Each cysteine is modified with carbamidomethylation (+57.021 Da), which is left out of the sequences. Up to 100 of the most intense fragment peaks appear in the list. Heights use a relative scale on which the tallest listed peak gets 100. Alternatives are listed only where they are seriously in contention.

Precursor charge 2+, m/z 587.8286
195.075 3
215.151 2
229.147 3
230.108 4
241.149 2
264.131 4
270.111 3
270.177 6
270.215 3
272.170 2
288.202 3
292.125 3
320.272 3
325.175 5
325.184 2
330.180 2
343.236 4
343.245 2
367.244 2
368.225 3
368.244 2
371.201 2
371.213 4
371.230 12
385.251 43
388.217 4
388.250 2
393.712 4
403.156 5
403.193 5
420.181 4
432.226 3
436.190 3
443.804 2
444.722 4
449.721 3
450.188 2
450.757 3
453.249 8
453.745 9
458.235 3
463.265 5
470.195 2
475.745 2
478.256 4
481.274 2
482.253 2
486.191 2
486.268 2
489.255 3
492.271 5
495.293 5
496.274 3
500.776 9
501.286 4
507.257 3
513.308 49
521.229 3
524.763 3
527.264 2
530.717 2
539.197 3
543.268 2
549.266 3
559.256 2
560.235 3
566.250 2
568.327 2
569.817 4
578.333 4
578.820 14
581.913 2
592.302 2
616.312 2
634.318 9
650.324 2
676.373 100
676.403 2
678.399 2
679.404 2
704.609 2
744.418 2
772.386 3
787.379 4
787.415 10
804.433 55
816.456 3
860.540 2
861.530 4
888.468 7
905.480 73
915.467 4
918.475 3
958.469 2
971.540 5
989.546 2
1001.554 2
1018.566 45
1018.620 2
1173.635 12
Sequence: GVLTQYQPLR (99%)
Mods: none
Chemical formula: C53H87N15O15
Error: -6.8 ppm
Observed mass: 1173.643 Da
Residues the ladder does not order: G1-V2, L9-R10
Identified fragments:
* 270.177 = b3
* 288.202 = y2
* 330.180 = y5-NH3^2
* 367.244 = y3-H2O
* 368.225 = y3-NH3
* 371.230 = b4
* 385.251 = y3
* 453.249 = y7^2
* 481.274 = b5-H2O
* 482.253 = b5-NH3
* 500.776 = y8-H2O^2
* 513.308 = y4
* 521.229 = TQYQ internal
* 578.820 = p-H2O^2
* 676.373 = y5
* 772.386 = b7-H2O
* 787.415 = y6-NH3
* 804.433 = y6
* 888.468 = y7-NH3
* 905.480 = y7
* 1001.554 = y8-NH3
* 1018.566 = y8

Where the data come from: Peptides were produced with trypsin as the protease.